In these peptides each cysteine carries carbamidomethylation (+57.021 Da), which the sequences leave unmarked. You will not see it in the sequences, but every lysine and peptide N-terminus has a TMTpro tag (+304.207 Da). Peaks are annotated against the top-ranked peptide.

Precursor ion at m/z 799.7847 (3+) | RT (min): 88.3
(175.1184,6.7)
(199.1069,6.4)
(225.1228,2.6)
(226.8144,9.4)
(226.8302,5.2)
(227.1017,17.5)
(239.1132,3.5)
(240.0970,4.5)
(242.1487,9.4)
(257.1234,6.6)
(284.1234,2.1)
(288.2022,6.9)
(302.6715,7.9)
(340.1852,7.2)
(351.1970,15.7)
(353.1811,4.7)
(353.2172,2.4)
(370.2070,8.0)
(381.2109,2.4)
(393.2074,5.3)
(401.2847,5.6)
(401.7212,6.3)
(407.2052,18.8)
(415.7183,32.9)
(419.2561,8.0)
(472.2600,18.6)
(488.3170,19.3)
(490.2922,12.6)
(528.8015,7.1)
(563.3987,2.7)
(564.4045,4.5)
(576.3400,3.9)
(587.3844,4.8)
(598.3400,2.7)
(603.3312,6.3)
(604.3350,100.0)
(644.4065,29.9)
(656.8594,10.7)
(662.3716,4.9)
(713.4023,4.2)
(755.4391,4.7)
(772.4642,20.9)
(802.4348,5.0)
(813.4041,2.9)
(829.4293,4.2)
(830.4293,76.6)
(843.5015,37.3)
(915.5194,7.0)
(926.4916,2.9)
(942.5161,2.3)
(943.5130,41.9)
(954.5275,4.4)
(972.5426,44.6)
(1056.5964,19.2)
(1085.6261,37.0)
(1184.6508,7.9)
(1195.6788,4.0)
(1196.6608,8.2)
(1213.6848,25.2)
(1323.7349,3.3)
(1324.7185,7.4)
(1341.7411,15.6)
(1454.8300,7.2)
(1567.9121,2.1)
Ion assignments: y_1 175.1184, int. PE-CO 199.1069, int. PE 227.1017, int. LQ 242.1487, int. QQ 257.1234, y_2 288.2022, int. PEI 340.1852, int. LQQ 370.2070, y_3 401.2847, b_1 419.2561, y_4 488.3170, b_2 490.2922, a_3 576.3400, y_5 587.3844, y_11-H2O^2 598.3400, b_3 604.3350, y_6 644.4065, y_12-H2O^2 662.3716, y_7-NH3 755.4391, y_7 772.4642, a_5 802.4348, b_5-NH3 813.4041, b_5 830.4293, y_8 843.5015, a_6 915.5194, b_6-NH3 926.4916, b_6 943.5130, y_17^2 954.5275, y_9 972.5426, b_7 1056.5964, y_10 1085.6261, b_8 1184.6508, y_11-H2O 1195.6788, y_11-NH3 1196.6608, y_11 1213.6848, y_12-H2O 1323.7349, y_12-NH3 1324.7185, y_12 1341.7411, y_13 1454.8300, y_14 1567.9121
Peptide: NANPEILQQLEAQGVSILR
Est. probability: 0.99
Modified residues: only the fixed ones | Chemical formula: C98[13C]7H178N28[15N]2O33 | Precursor error: -1.1 ppm | Explained intensity: 78% | Backbone bonds with an ion: 17 of 18

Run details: Proteolytic enzyme: trypsin. The instrument in this experiment was Orbitrap Fusion Lumos.